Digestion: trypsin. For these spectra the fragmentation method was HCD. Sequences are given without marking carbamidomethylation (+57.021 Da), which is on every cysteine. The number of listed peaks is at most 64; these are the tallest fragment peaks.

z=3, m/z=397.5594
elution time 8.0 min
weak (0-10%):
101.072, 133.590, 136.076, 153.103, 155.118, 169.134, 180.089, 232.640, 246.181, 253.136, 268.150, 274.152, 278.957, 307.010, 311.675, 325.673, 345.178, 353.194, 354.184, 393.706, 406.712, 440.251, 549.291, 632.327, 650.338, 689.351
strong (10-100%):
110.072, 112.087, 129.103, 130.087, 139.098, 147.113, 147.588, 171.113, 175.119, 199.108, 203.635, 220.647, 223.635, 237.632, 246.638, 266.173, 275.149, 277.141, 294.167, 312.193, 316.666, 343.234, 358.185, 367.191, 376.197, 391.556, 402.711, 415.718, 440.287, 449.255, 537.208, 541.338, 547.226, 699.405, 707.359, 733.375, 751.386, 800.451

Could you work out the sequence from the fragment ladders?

The precursor appears at m/z 397.5594 with charge 3+; its neutral mass is 1189.656 Da.

y series, C-terminal end first, starting from the mass of water plus a proton (19.018):
y1 147.113: +128.095 = K
y2 246.181: +99.068 = V
y3 343.234: +97.053 = P
y4 440.287: +97.053 = P
y5 541.338: +101.051 = T
y7 699.405: +158.067 = a gap that fits A + S, or G + T (order open)
y8 800.451: +101.046 = T
Going from the last y ion to the whole peptide (MH+): 390.21 = an unresolved gap

Stepping through the b ions from the N-terminus, beginning from a proton (1.007):
b2 294.167: +293.160 = a gap that fits H + R (order open)
b ion 549.291: +255.124 = an unresolved gap
b ion 650.338: +101.047 = T
b ion 751.386: +101.048 = T

Across the two ladders, b 294.167 to the complement of y 800.451: 97.05 = P
Across the two ladders, b 549.291 to the complement of y 699.405: 57.03 = G

That gives <293.160>PTGTTPPVK; these steps do not settle the rest.

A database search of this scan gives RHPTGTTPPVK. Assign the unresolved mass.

Gap 293.160 -> RH (293.160)
Peptide mass: 1189.657 Da (calculated).

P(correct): 99%
Peak identities: 110.072 H immonium; 112.087 R-NH3 immonium; 129.103 y1-H2O; 130.087 y1-NH3; 147.113 y1; 147.588 b2^2; 171.113 int(PT-CO); 199.108 int(PT); 220.647 y4^2; 237.632 b4-H2O^2; 246.181 y2; 246.638 b4^2; 266.173 a2; 275.149 b5^2; 277.141 b2-NH3; 294.167 b2; 316.666 b6-H2O^2; 325.673 b6^2; 343.234 y3; 367.191 b7-H2O^2; 376.197 b7^2; 391.556 parent-H2O^3; 415.718 b8-H2O^2; 440.251 y9-H2O^2; 440.287 y4; 449.255 y9^2; 541.338 y5; 549.291 b5; 632.327 b6-H2O; 650.338 b6; 699.405 y7; 733.375 b7-H2O; 751.386 b7; 800.451 y8